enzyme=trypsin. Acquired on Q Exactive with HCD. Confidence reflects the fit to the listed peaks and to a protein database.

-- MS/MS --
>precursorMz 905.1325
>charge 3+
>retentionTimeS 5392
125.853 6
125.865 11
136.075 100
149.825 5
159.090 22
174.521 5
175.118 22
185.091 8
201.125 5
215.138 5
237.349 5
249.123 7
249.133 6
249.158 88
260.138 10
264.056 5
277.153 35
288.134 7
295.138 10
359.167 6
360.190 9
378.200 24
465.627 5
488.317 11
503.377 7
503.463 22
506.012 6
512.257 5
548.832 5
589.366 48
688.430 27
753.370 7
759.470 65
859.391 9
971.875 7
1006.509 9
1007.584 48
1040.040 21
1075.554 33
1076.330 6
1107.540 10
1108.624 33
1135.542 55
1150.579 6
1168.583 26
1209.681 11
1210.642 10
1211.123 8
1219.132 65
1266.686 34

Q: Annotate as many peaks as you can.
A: 175.118 y1 +R, 488.317 y4 +SIL, 589.366 y5 +T, 688.430 y6 +V, 759.470 y7 +A, 1007.584 y9 +TF, 1108.624 y10 +T, 1209.681 y11 +T, 1266.686 y12 +G, 1040.040 y19^2, 1075.554 y20^2 +A, 1168.583 y21^2 +W, 1219.132 y22^2 +T, 277.153 b2 +YL, 378.200 b3 +T, 1006.509 b8, 1135.542 b9 +E, 360.190 b3-H2O, 249.158 a2, 185.091 PS internal, 215.138 LT internal, 249.123 TF internal, 260.138 TW-CO internal, 288.134 TW internal, 359.167 TWA internal, 136.075 imm(Y), 159.090 imm(W)

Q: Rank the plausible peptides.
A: YLTWASRQEPSQGTTTFAVTSILR, probability 99%